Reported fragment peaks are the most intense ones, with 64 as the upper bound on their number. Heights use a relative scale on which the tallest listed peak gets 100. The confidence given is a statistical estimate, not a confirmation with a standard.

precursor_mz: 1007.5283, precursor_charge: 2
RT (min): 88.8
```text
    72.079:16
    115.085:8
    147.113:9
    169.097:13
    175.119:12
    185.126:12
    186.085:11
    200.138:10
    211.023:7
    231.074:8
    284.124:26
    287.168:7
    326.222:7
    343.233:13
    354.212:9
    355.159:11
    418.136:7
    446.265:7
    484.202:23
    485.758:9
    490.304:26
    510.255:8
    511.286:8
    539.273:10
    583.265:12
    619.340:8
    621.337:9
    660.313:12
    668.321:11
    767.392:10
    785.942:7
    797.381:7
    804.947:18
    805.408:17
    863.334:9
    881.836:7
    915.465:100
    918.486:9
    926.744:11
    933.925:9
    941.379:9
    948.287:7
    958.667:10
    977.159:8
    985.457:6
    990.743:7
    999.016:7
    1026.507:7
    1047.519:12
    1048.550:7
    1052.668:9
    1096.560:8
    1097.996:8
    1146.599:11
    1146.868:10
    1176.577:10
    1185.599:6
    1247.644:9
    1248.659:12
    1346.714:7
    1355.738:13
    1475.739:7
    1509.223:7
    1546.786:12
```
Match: AIPADAEVTVELGEEFPVK - 0.99
Mods: none | Formula: C91H144N20O31 | Monoisotopic mass: 2013.0306 Da | Precursor error: +5.7 ppm | Bond coverage: 13 of 18 | Precursor neutral mass: 2013.042 Da
Fragment annotation:
  915.465 y17++
  490.304 y4
  284.124 PAD internal
  484.202 PADAE internal
  805.408 y7
  72.079 immonium V
  169.097 PA internal
  343.233 y3
  1546.786 y14
  583.265 PADAEV internal
  185.126 b2
  1248.659 b13-H2O
  1047.519 y9
  355.159 PADA internal
  1146.599 y10
  668.321 b7
  539.273 b6
  767.392 b8
  147.113 y1
  1247.644 y11
  918.486 y8
  619.340 y5
  1096.560 b11
  511.286 a6
  1475.739 y13
  1346.714 y12
  999.016 parent-NH3++

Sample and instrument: Species of origin: Haloferax mediterranei ATCC 33500. Sample details: strain: R-4 (ATCC 33500); material: membrane fraction (detergent micelles); genotype: wild type; treatment: anaerobic with 50 mM nitrate (denitrifying); time: 6 days anaerobic incubation; medium: 20% salt water with 0.5% yeast extract; extract: Triton X-100 solubilised membrane proteins; method: reversed-phase peptide LC, positive ESI QTOF, Auto MS/MS. Digested with trypsin. Fragmentation type: CID.